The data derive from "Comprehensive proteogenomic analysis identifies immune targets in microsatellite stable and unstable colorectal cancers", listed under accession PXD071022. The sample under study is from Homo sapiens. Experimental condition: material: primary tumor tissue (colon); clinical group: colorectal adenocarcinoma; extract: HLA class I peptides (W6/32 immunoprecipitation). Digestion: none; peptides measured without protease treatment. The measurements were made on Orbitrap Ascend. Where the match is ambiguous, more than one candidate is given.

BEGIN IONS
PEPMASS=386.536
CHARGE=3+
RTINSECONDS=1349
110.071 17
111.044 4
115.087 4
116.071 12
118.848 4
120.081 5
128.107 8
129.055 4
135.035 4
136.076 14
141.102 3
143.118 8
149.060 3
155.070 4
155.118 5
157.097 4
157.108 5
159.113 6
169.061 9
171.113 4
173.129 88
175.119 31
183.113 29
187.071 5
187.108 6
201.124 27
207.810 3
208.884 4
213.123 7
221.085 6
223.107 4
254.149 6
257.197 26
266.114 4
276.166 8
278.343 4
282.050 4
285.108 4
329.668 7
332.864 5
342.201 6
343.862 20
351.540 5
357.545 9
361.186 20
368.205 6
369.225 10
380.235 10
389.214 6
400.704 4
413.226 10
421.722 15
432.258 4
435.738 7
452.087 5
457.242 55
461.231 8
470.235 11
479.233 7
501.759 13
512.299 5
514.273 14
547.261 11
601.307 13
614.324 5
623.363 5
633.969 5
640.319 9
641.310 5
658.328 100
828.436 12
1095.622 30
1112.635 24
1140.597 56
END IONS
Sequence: TVEGIGSTHTR
Confidence: very strong, 99%
Alternative assignments: none close
Mods: none
Molecular formula: C47H80N16O18
Calculated monoisotopic mass: 1156.5836 Da
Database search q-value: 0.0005
Source protein: Aldehyde oxidase (AOX1, Q06278)
Protein's organism: Homo sapiens
Neutral mass: 1156.586 Da
Residues the ladder does not order: T1-V2, G4-I5
Peak annotations:
- 175.12: y1
- 276.17: y2
- 413.23: y3
- 514.27: y4
- 601.31: y5
- 658.33: y6
- 329.67: y6^2
- 828.44: y8
- 201.12: b2
- 157.11: y1-H2O
- 640.32: y6-H2O
- 470.24: y9-H2O^2
- 183.11: b2-H2O
- 173.13: a2
- 143.12: int GI-CO
- 169.06: int EG-H2O
- 171.11: int GI
- 187.07: int EG
- 110.07: immonium H